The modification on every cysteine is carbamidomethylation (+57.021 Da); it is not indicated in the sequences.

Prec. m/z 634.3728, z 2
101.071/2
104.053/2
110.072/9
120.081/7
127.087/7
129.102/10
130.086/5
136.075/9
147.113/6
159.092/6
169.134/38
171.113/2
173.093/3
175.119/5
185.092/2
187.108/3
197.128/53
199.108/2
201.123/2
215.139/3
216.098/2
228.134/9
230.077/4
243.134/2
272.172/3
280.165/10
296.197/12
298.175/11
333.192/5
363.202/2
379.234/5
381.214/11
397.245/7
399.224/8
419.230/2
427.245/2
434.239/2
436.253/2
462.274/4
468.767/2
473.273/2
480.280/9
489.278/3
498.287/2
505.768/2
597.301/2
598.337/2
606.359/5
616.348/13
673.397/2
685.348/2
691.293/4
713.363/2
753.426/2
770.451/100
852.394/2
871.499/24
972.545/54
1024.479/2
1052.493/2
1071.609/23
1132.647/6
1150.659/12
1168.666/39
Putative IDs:
  VPVTTPALTVNR [99%]
Mods: none; Chemical formula: C56H98N16O17; Theoretical neutral mass: 1266.7296 Da; Precursor error: +1.2 ppm; Backbone bonds with an ion: 8 of 11; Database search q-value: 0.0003; Protein match: Uncharacterized protein (NEMVEDRAFT_v1g188937, A7SEN0); Taxon: Nematostella vectensis; Order not shown by the fragments: A7-L8, T9-N11
Peaks accounted for: [(770.45, "y7+"), (972.55, "y9+"), (197.13, "b2+"), (1168.67, "y11+"), (169.13, "a2+"), (871.50, "y8+"), (1071.61, "y10+"), (296.20, "b3+"), (1150.66, "y11-H2O+"), (298.18, "PVT internal"), (280.17, "PVT-H2O internal"), (480.28, "b5-H2O+"), (399.22, "PVTT internal"), (397.25, "b4+"), (379.23, "b4-H2O+"), (175.12, "y1+"), (215.14, "LT internal"), (489.28, "y4+"), (498.29, "b5+"), (201.12, "VT internal"), (427.25, "y8-H2O++"), (673.40, "y6+"), (436.25, "y8++"), (171.11, "TP-CO internal"), (199.11, "TP internal"), (753.43, "y7-NH3+")]

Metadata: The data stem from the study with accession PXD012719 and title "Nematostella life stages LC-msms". The sample comes from Nematostella vectensis. Eggs dejellied with cysteine; lysis in 8 M urea/ammonium bicarbonate, DTT/iodoacetamide, trypsin digestion, C18 StageTip desalting; nanoUHPLC 180-min gradient on 50 cm PepMap C18, Q Exactive Plus, data-dependent top-15 HCD. Digestion enzyme: trypsin. Fragment m/z values are singly charged equivalents where a charge could be assigned, and as recorded otherwise.